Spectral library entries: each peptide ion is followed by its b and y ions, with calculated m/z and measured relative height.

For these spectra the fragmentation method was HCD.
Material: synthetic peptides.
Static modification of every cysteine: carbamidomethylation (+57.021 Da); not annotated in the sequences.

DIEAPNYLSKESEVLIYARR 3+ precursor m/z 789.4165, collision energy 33
> 175.119 150 = y1
> 229.118 410 = b2
> 358.161 340 = b3
> 402.257 10 = y3
> 429.198 50 = b4
> 445.782 20 = y7 2+
> 553.819 20 = y9 2+
> 565.320 30 = y4
> 618.341 30 = y10 2+
> 678.405 10 = y5
> 682.388 50 = y11 2+
> 725.904 200 = y12 2+
> 782.446 170 = y13 2+
> 791.489 10 = y6
> 863.978 140 = y14 2+
> 890.557 20 = y7
> 920.999 160 = y15 2+
> 969.526 999 = y16 2+
> 1005.044 240 = y17 2+
> 1069.566 230 = y18 2+
> 1106.632 20 = y9

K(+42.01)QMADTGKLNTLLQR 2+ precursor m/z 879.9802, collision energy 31
> 175.119 240 = y1
> 299.171 999 = b2
> 303.178 90 = y2
> 416.262 80 = y3
> 430.212 519 = b3
> 501.249 80 = b4
> 529.346 70 = y4
> 616.276 90 = b5
> 630.393 110 = y5
> 730.898 350 = y13 2+
> 744.436 340 = y6
> 794.927 70 = y14 2+
> 857.520 430 = y7
> 1015.524 90 = b9
> 1042.637 509 = y9
> 1143.684 669 = y10
> 1258.711 539 = y11
> 1329.749 649 = y12
> 1460.789 859 = y13
> 1588.848 70 = y14

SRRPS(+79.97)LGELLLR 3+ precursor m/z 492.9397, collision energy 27
> 175.119 809 = y1
> 200.624 519 = b3 2+
> 288.203 230 = y2
> 332.650 549 = b5 2+
> 400.242 150 = b3
> 401.287 420 = y3
> 417.703 410 = b7 2+
> 482.224 749 = b8 2+
> 514.371 829 = y4
> 538.766 639 = b9 2+
> 595.308 529 = b10 2+
> 643.414 430 = y5
> 700.435 999 = y6
> 813.519 619 = y7

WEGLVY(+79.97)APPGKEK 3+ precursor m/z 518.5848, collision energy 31
> 147.113 80 = y1
> 276.155 40 = y2
> 279.666 30 = y5 2+
> 316.129 110 = b2
> 328.192 490 = y6 2+
> 363.711 10 = y7 2+
> 373.151 60 = b3
> 404.250 10 = y3
> 461.272 100 = y4
> 486.235 40 = b4
> 534.760 220 = y9 2+
> 558.325 699 = y5
> 585.303 80 = b5
> 591.302 40 = y10 2+
> 619.813 170 = y11 2+
> 655.377 999 = y6
> 684.334 30 = y12 2+
> 726.414 230 = y7
> 828.333 70 = b6
> 899.370 50 = b7
> 969.444 270 = y8
> 1068.513 60 = y9

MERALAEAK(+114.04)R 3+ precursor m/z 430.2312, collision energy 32
> 175.119 400 = y1
> 209.099 30 = b3 2+
> 244.618 90 = b4 2+
> 244.651 50 = y3 2+
> 261.090 40 = b2
> 301.160 90 = b5 2+
> 309.172 10 = y4 2+
> 336.679 40 = b6 2+
> 344.690 30 = y5 2+
> 401.200 20 = b7 2+
> 417.191 250 = b3
> 417.257 350 = y2
> 488.229 450 = b4
> 488.294 999 = y3
> 514.802 250 = y8 2+
> 579.323 979 = y9 2+
> 601.313 739 = b5
> 617.337 869 = y4
> 672.350 579 = b6
> 688.374 460 = y5
> 801.392 190 = b7
> 872.495 40 = y7

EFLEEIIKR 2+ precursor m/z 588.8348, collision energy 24
> 175.119 320 = y1
> 277.118 679 = b2
> 303.214 200 = y2
> 329.716 20 = y5 2+
> 390.202 190 = b3
> 394.237 90 = y6 2+
> 416.298 290 = y3
> 450.779 939 = y7 2+
> 519.245 120 = b4
> 524.313 579 = y8 2+
> 529.382 360 = y4
> 648.288 130 = b5
> 658.425 729 = y5
> 761.372 170 = b6
> 787.467 999 = y6
> 874.456 80 = b7
> 900.551 889 = y7
> 1002.551 20 = b8

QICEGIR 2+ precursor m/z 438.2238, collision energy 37
> 175.119 390 = y1
> 242.150 20 = b2
> 288.203 40 = y2
> 317.652 30 = y5 2+
> 345.224 559 = y3
> 474.267 360 = y4
> 634.298 999 = y5
> 747.382 90 = y6

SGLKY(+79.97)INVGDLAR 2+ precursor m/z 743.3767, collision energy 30
> 175.119 350 = y1
> 246.156 60 = y2
> 258.145 70 = b3
> 359.240 390 = y3
> 386.240 60 = b4
> 531.289 549 = y5
> 614.808 889 = y10 2+
> 629.269 470 = b5
> 630.357 190 = y6
> 671.350 330 = y11 2+
> 742.354 240 = b6
> 744.400 579 = y7
> 857.484 669 = y8
> 955.465 80 = b8
> 1100.514 999 = y9
> 1127.513 150 = b10
> 1228.609 190 = y10

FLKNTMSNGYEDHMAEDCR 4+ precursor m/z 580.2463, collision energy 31
> 175.119 70 = y1
> 252.152 10 = b4 2+
> 261.160 120 = b2
> 290.113 30 = y4 2+
> 302.676 70 = b5 2+
> 335.150 999 = y2
> 391.152 20 = y6 2+
> 411.713 10 = b7 2+
> 442.501 30 = y10 3+
> 450.177 120 = y3
> 459.681 160 = y7 2+
> 497.245 20 = b9 2+
> 503.298 40 = b4
> 517.195 160 = y8 2+
> 579.219 160 = y4
> 581.716 210 = y9 2+
> 604.345 350 = b5
> 650.256 460 = y5
> 663.248 180 = y10 2+
> 686.609 130 = y17 3+
> 691.759 569 = y11 2+
> 724.303 10 = y18 3+
> 735.386 80 = b6
> 748.780 250 = y12 2+
> 781.297 390 = y6
> 792.296 529 = y13 2+
> 822.418 40 = b7
> 857.816 50 = y14 2+
> 918.356 150 = y7
> 965.362 50 = y16 2+
> 993.482 20 = b9
> 1033.383 110 = y8
> 1162.425 110 = y9

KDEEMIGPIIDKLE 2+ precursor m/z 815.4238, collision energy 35
> 148.060 132 = y1
> 244.129 999 = b2
> 261.145 264 = y2
> 373.172 151 = b3
> 389.239 415 = y3
> 402.184 57 = b7 2+
> 450.710 38 = b8 2+
> 502.214 189 = b4
> 504.266 358 = y4
> 617.350 170 = y5
> 633.255 434 = b5
> 741.897 189 = b13 2+
> 746.339 679 = b6
> 803.360 490 = b7
> 827.487 151 = y7
> 884.509 340 = y8
> 900.413 94 = b8
> 997.593 113 = y9
> 1013.497 547 = b9
> 1126.581 283 = b10
> 1128.633 57 = y10
> 1241.608 245 = b11
> 1257.676 19 = y11
> 1369.703 57 = b12